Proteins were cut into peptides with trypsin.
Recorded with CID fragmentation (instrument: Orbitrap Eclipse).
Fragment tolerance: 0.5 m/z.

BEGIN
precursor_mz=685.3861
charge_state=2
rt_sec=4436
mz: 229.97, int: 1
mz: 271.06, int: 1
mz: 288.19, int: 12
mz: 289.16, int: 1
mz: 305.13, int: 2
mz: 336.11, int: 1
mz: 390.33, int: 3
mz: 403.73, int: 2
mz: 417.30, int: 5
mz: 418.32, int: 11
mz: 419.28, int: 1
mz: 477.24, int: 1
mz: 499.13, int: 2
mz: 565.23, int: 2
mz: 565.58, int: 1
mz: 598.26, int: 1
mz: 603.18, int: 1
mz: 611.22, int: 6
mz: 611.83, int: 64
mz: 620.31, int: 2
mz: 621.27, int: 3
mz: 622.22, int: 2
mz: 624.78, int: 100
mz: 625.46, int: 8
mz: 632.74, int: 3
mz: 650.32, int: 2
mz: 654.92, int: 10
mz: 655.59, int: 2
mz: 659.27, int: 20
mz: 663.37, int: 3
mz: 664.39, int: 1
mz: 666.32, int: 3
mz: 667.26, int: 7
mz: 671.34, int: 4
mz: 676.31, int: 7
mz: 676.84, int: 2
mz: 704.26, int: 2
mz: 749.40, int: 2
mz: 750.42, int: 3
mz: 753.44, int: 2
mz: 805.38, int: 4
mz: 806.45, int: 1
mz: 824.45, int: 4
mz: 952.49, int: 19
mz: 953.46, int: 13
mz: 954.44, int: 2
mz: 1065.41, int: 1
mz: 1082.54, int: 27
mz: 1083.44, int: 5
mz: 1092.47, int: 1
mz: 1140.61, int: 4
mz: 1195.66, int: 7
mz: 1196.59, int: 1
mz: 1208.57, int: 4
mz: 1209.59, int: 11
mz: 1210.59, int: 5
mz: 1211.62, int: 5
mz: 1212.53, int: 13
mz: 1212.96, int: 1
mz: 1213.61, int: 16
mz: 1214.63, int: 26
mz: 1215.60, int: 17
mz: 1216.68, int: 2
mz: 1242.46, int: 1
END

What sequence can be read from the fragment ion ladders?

The precursor is at m/z 685.3861, its charge is 2+, and its neutral mass is 1368.758 Da.

y ions in order from the C-terminus, measured from water plus a proton (19.018):
y2 288.19: +269.17 = a gap (could be L/I + R, in either order)
y3 417.30: +129.11 = E
y(n) 805.38: +388.08 = a stretch that the mass alone does not identify
y(n) 952.49: +147.11 = F
Remaining mass between the last y ion and MH+: 417.27 = L/I with the terminal +304.21

Starting from a proton (1.007), the b series reads from the N-terminus:
b1 418.32: +417.31 = L/I with the terminal +304.21
b3 666.32: +248.00 = a gap (could be F + T, or M(+15.99) + T, in either order)
b4 753.44: +87.12 = S
b5 824.45: +71.01 = A
b7 1082.54: +258.09 = a gap consistent with E + E
b8 1195.66: +113.12 = L/I
The gap from the last b ion to the whole peptide (MH+, less water) is 156.09, which corresponds to R

Between the cleavages of b 666.32 and y 805.38, by the precursor mass: 100.93 = T
Between the cleavages of b 824.45 and y 417.30, by the precursor mass: 129.02 = E

(tmtpro)-IFTSAEELR is the matched peptide, and its calculated mass is 1368.757 Da. The ladders do not distinguish L from I.

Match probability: 0.99
Annotated peaks:
b7: 1082.54
y8: 952.49
y2: 288.19
b1: 418.32
parent-H2O 2+: 676.31
b8: 1195.66
y3: 417.30
b7 isotope: 1083.44
y7: 805.38
b5: 824.45
b3: 666.32
a1: 390.33
b4: 753.44
b8 isotope: 1196.59
b1 isotope: 419.28